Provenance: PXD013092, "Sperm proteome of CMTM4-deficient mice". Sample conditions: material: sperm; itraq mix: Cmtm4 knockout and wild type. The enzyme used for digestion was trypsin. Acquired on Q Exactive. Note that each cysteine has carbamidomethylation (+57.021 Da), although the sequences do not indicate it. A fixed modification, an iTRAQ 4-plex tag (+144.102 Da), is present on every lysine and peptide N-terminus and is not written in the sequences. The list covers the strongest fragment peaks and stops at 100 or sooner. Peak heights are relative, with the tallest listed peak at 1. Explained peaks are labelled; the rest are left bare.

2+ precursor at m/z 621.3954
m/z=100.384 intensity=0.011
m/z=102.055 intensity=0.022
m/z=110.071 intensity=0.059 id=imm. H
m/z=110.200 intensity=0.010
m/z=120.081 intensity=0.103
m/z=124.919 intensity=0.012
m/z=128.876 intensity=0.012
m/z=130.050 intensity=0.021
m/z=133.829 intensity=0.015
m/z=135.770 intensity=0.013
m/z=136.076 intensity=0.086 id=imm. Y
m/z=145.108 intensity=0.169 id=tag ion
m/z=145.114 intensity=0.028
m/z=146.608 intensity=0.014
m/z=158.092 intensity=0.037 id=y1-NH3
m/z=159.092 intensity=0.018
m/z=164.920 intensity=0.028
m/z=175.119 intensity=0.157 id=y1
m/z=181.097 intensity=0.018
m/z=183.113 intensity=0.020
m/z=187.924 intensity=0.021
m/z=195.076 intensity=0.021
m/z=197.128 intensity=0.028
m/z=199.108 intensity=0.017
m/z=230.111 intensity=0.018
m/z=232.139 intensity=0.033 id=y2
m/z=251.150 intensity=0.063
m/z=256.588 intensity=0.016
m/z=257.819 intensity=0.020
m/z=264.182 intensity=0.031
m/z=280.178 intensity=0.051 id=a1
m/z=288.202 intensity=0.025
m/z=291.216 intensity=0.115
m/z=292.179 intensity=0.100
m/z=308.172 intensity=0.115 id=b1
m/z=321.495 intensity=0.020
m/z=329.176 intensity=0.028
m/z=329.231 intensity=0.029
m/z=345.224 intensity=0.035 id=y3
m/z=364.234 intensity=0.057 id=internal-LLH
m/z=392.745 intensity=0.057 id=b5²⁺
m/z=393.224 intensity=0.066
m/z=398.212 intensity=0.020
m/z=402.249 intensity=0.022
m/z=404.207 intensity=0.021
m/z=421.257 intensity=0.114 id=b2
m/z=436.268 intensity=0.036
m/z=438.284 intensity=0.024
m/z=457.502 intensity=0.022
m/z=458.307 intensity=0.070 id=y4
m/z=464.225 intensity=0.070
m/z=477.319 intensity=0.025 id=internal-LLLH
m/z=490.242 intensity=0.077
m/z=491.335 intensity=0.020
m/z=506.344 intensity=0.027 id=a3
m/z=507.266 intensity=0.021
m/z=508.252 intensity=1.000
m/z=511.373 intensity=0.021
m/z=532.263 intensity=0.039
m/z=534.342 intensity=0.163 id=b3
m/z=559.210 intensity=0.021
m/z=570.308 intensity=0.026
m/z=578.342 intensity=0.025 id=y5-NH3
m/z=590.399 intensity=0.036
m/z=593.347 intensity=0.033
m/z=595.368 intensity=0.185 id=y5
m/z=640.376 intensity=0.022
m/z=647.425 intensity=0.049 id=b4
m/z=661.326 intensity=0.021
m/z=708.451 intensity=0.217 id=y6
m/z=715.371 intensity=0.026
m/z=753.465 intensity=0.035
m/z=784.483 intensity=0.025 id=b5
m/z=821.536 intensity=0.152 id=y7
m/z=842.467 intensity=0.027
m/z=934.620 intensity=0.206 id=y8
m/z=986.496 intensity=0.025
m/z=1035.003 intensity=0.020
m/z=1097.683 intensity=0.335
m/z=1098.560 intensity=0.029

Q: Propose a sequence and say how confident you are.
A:
#1 YLLLHLLGR	99%